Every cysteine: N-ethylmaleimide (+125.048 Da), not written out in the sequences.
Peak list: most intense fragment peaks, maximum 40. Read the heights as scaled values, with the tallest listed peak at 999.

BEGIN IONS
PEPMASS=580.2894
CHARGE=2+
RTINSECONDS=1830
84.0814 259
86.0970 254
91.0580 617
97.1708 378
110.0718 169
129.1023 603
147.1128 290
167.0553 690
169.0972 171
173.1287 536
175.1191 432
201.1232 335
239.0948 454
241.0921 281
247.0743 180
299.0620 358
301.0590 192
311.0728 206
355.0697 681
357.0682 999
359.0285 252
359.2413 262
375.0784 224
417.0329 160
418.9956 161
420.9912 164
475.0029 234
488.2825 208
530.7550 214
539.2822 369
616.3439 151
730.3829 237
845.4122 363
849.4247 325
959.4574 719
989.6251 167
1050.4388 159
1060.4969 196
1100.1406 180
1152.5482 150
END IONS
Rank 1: VTNDNQEALR 99%
Modified residues: none
Monoisotopic mass: 1158.5629 Da
Error: +1.1 ppm
Explained intensity: 30%
Bond coverage: 8 of 9
Source protein: Carboxypeptidase D (svr, P42787)
Observed mass: 1158.564 Da
Order not fixed by the main ion series: A8-L9
Identified fragments: 86.0970 -> imm L/I, 173.1287 -> a_2, 175.1191 -> y_1, 201.1232 -> b_2, 359.2413 -> y_3, 488.2825 -> y_4, 530.7550 -> y_9(2+), 616.3439 -> y_5, 730.3829 -> y_6, 845.4122 -> y_7, 959.4574 -> y_8, 1060.4969 -> y_9

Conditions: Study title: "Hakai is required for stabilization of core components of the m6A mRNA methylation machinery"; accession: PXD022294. Origin (species): Drosophila melanogaster. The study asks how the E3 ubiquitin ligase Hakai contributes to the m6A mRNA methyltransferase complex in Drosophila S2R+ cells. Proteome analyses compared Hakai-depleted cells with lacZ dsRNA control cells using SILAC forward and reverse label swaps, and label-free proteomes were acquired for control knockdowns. Recorded for this sample: strain: S2R+; material: cells; genotype: control knockdown (lacZ dsRNA). For digestion, trypsin was used. The mass spectrometer used was Q Exactive Plus, with HCD as the fragmentation method.